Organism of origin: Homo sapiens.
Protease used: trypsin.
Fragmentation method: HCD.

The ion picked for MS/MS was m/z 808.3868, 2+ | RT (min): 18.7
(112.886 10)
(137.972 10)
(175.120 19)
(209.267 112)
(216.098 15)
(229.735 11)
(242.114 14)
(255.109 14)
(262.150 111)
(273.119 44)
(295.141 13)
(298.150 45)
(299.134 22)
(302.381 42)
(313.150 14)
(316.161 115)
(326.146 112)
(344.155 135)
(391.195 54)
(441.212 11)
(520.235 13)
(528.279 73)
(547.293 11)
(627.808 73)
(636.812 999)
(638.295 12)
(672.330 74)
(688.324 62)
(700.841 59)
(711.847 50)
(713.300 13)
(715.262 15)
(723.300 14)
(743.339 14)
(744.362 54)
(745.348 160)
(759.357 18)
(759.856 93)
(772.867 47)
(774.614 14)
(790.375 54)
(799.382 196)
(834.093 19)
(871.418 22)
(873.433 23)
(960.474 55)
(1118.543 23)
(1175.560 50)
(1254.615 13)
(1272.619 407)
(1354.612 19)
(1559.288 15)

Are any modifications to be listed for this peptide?
Modifications to report: none.

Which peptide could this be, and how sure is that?
AGSGAPGGTSKGPAEESR
How sure: near certain, 99%

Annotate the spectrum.
y13++ 636.812 | y13+ 1272.619 | parent-H2O++ 799.382 | y7+ 745.348 | b5+ 344.155 | a5+ 316.161 | b5-H2O+ 326.146 | y2+ 262.150 | y14++ 672.330 | y13-H2O++ 627.808 | internal PGGTSK 528.279 | y6+ 688.324 | y15++ 700.841 | y9+ 960.474 | y16++ 744.362 | y3+ 391.195 | y12+ 1175.560 | y17++ 772.867 | b4+ 273.119 | y11+ 1118.543 | y8+ 873.433 | b11+ 871.418 | b16+ 1354.612 | y1+ 175.120 | b3+ 216.098 | internal SGAP 313.150 | b10+ 743.339 | b4-H2O+ 255.109 | y13-H2O+ 1254.615 | y4+ 520.235 | b9-H2O+ 638.295 | b6+ 441.212

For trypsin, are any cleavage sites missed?
Missed cleavage count: 1; located after K11.

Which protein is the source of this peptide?
Tyrosine-protein kinase ABL1 (ABL1, P00519), residues 857 to 874.

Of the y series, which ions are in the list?
y1, y2, y3, y4, y6, y7, y8, y9, y11, y12, y13, y14, y15, y16 and y17.

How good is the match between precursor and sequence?
That is an error of -0.5 ppm, since the calculated m/z is 808.3872.